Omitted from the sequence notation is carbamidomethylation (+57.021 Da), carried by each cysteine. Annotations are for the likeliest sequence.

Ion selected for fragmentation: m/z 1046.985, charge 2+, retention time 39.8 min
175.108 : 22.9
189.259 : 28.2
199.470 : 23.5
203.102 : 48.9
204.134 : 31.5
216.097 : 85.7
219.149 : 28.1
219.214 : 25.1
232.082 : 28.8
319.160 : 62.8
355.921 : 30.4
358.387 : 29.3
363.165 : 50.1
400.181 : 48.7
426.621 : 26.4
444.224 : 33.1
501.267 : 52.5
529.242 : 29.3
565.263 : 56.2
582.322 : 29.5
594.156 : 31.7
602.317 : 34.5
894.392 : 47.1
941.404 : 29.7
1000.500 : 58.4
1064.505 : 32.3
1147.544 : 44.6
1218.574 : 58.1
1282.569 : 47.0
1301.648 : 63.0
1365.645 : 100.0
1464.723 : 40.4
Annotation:
mz,ion
1365.645,y13-CH4SO
319.160,y3
1000.500,y10-CH4SO
1218.574,y12-CH4SO
565.263,b5
501.267,y5-CH4SO
363.165,internal SQF
203.102,b2
400.181,b4-H2O
894.392,y8
1282.569,y12
1147.544,y11-CH4SO
602.317,y6-CH4SO
1064.505,y10
204.134,y2
175.108,a2
Top candidate: TTSQFVFAM(+15.99)GLNNTM(+15.99)VDGK
Match confidence: good, 90%
Chemical formula: C89H141N23O31S2 | Calculated monoisotopic mass: 2091.9605 Da | Intensity explained: 59% | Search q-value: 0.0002 | Organism: Flavobacterium johnsoniae | Residues whose order the peaks leave open: S3-F5, V6-F7, A8-M9, G10-L11, N12-V16, G18-K19

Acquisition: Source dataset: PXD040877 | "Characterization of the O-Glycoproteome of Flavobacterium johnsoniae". The sample comes from Flavobacterium johnsoniae UW101. Recorded for this sample: strain: UW101; extract: SDS-PAGE gel bands, trypsin digest. Protease for the digest: trypsin. Instrument = Orbitrap Fusion Lumos.